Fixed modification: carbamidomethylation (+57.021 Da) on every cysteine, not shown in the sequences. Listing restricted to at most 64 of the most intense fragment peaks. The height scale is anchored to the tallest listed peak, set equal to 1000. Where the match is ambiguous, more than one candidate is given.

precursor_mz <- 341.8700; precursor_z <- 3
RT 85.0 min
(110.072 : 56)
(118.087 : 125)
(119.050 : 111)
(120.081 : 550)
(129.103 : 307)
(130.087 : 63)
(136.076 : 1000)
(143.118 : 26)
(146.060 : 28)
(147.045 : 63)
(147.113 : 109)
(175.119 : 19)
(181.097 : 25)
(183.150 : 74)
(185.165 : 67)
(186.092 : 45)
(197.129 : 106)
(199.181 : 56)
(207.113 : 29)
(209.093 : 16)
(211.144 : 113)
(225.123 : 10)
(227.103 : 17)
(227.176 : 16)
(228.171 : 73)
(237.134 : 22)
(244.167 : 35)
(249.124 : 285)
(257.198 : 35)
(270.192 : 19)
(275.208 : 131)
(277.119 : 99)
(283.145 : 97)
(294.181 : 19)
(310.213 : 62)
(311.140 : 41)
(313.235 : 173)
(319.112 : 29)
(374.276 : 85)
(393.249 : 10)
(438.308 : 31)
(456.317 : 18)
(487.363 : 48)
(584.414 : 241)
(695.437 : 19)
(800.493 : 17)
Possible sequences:
1. YFEPLVKK (very likely)
Modifications: none; Calculated mass: 1022.5801 Da; Cleavages seen: 6 of 7
Assigned peaks: 120.081 [immonium F], 129.103 [y1-H2O], 130.087 [y1-NH3], 136.076 [immonium Y], 147.113 [y1], 183.150 [int. PL-CO], 209.093 [int. EP-H2O], 211.144 [int. PL], 227.103 [int. EP], 228.171 [int. VK], 249.124 [int. FE-CO], 257.198 [y2-H2O], 275.208 [y2], 277.119 [int. FE], 283.145 [a2], 310.213 [int. PLV], 311.140 [b2], 374.276 [y3], 438.308 [int. PLVK], 487.363 [y4], 584.414 [y5]

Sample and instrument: Sample origin: Homo sapiens. Conditions of this sample: strain: HEK293T; material: cells; method: Q Exactive, data-dependent MS/MS. Peptides were generated by digestion with trypsin. Fragmentation was done with HCD.